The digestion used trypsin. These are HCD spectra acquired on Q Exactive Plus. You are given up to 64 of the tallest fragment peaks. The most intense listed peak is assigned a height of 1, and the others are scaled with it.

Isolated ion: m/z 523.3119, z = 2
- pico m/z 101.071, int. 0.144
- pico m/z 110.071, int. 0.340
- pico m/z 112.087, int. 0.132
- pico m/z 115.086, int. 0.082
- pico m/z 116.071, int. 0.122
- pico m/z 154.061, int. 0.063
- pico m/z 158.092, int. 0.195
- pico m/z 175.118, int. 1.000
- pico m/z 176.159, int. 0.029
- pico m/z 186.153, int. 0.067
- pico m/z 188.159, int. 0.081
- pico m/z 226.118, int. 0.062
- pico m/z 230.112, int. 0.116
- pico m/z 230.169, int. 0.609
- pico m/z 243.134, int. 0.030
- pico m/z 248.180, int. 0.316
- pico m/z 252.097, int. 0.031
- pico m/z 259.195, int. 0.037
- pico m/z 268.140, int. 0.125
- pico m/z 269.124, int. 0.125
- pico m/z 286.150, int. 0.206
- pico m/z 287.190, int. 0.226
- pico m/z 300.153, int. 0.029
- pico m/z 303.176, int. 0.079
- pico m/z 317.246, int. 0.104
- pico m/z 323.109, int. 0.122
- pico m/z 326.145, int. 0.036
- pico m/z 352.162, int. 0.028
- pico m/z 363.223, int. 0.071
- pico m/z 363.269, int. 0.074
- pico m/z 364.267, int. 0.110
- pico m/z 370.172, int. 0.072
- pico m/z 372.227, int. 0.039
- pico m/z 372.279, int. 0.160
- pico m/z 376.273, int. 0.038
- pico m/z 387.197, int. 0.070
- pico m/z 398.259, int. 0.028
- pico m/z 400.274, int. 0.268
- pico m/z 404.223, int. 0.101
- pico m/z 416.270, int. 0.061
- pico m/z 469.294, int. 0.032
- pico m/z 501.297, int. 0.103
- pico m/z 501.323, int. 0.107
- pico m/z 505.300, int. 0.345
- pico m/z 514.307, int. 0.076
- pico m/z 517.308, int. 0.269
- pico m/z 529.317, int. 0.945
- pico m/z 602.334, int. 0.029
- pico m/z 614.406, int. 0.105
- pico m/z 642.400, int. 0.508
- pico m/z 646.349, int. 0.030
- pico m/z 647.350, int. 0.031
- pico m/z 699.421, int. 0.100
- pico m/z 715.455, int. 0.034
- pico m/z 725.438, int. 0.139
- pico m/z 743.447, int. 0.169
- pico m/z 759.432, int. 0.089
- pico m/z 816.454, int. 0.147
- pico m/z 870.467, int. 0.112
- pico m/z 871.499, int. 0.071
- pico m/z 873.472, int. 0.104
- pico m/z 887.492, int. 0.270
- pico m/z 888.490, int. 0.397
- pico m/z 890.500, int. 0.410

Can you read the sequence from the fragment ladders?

The precursor, m/z 523.3119 with charge state 2+, has neutral mass 1044.609 Da.

For the y series, read from the C-terminus and start from water plus a proton (19.018):
y1 175.118: +156.100 = R
y2 303.176: +128.058 = Q
y3 404.223: +101.047 = T
y4 517.308: +113.085 = L/I
y5 646.349: +129.041 = E
y6 759.432: +113.083 = L/I
Mass difference, last y ion to MH+: 286.18 = G with the terminal +229.16

Stepping through the b ions from the N-terminus, beginning from a proton (1.007):
b1 287.190: +286.183 = G with the terminal +229.16
b2 400.274: +113.084 = L/I
b3 529.317: +129.043 = E
b4 642.400: +113.083 = L/I
b5 743.447: +101.047 = T
b6 871.499: +128.052 = Q
Remaining mass between the last b ion and MH+ - H2O: 156.11 = R

Answer: the peptide is [+229.1629]-GLELTQR, with calculated mass 1044.613 Da. The steps do not tell L from I, so the letters chosen there are not shown by the ladders.

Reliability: almost certain, 99%
Annotation: immonium Q at 101.071 | immonium R-NH3 at 112.087 | y1-NH3 at 158.092 | y1 at 175.118 | internal-TQ at 230.112 | cleaved tag at 230.169 | internal-LE at 243.134 | a1 at 259.195 | y2-NH3 at 286.150 | b1 at 287.190 | y2 at 303.176 | a2 at 372.279 | y3-NH3 at 387.197 | b2 at 400.274 | y3 at 404.223 | a3 at 501.323 | precursor-H2O²⁺ at 514.307 | y4 at 517.308 | b3 at 529.317 | a4 at 614.406 | b4 at 642.400 | y5 at 646.349 | a5 at 715.455 | b5-H2O at 725.438 | b5 at 743.447 | y6 at 759.432 | b6 at 871.499